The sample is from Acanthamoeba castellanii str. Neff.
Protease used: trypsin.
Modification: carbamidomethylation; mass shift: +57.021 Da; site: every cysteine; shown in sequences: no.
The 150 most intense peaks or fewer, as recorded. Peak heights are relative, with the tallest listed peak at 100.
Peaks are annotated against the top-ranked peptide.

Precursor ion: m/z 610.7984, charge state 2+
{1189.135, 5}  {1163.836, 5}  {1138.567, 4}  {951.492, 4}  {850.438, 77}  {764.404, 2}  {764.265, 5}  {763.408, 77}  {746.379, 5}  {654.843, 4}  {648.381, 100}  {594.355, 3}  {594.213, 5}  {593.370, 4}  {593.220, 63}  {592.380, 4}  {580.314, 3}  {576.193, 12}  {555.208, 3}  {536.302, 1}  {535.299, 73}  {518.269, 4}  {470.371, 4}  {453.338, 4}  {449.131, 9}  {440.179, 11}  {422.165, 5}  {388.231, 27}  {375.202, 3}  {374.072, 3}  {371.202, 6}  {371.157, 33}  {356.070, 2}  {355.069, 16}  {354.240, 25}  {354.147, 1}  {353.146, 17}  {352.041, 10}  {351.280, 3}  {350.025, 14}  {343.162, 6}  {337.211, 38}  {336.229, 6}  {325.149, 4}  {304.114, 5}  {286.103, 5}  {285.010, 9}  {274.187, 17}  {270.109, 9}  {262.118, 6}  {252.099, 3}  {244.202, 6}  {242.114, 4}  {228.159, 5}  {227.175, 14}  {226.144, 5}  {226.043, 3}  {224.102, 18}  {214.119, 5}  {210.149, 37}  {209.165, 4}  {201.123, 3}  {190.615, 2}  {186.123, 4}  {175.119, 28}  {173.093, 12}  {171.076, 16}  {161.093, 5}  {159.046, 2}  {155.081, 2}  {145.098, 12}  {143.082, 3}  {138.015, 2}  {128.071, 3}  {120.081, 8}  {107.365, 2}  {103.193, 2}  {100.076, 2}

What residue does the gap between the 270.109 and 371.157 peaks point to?
The peaks are 101.048 apart, matching threonine (T) with residue mass 101.048.

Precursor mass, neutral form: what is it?
The expression (m/z − 1.00728) × 2 evaluates to 1219.582 Da.

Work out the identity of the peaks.
y(1) +R 175.119
y(2) +V 274.187
y(3) +N 388.231
y(4) +F 535.299
y(5) +L 648.381
y(6) +D 763.408
y(7) +S 850.438
y(8) +T 951.492
b(3) +(pyro)-QSA 270.109
b(4) +T 371.157
y(3)-NH3 371.202
y(4)-NH3 518.269
y(6)-NH3 746.379
b(3)-H2O 252.099
b(4)-H2O 353.146
b(5)-H2O 440.179
b(6)-H2O 555.208
a(2) 171.076
a(3) 242.114
a(4) 343.162
int(AT-CO) 145.098
int(AT-H2O) 155.081
int(AT) 173.093
int(NV-CO) 186.123
int(NV) 214.119
int(FN) 262.118
int(TSD-H2O) 286.103
int(TSD) 304.114
int(LFN) 375.202
immonium F 120.081
b(4)-H2O M+1 354.147
y(4) M+1 536.302
y(6) M+1 764.404

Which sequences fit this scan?
* (pyro)-QSATSDLFNVR: almost certain, 99%

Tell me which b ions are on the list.
b3 and b4.

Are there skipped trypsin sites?
Count: 0.

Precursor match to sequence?
The theoretical m/z is 610.7989, which gives an error of -0.9 ppm.

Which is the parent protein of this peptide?
Carbohydrate binding domain cbm49 protein (ACA1_245650, L8GK98), residues 235 to 245.